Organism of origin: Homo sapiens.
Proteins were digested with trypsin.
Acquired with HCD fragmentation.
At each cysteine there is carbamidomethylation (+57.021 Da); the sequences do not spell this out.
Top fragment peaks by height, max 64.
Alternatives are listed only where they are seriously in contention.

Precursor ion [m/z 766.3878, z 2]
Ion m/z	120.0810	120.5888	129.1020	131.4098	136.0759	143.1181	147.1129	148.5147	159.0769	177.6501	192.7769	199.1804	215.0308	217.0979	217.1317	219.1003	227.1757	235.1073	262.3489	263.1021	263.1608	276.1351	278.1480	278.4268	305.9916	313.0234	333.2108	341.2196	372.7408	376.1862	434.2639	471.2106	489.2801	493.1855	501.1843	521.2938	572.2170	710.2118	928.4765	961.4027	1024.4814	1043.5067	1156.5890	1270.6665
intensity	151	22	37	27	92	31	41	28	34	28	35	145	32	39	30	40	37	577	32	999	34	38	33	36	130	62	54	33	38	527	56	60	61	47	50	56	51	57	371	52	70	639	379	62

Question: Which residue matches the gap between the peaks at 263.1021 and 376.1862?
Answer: They sit 113.0841 apart, and that matches leucine or isoleucine (L/I) (residue mass 113.0841).

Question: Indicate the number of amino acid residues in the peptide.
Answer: It contains 13 residues.

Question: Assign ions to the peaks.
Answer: {"147.1129": "y1+", "333.2108": "y3+", "434.2639": "y4+", "521.2938": "y5+", "928.4765": "y8+", "1043.5067": "y9+", "1156.5890": "y10+", "263.1021": "b2+", "376.1862": "b3+", "129.1020": "y1-H2O+", "235.1073": "a2+", "199.1804": "int. LL-CO", "227.1757": "int. LL", "120.0810": "immonium F", "136.0759": "immonium Y"}

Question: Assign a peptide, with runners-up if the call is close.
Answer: DFLLN(+0.98)YPFSTSVK
Posterior probability: 99%

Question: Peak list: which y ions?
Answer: y1, y3, y4, y5, y8, y9 and y10.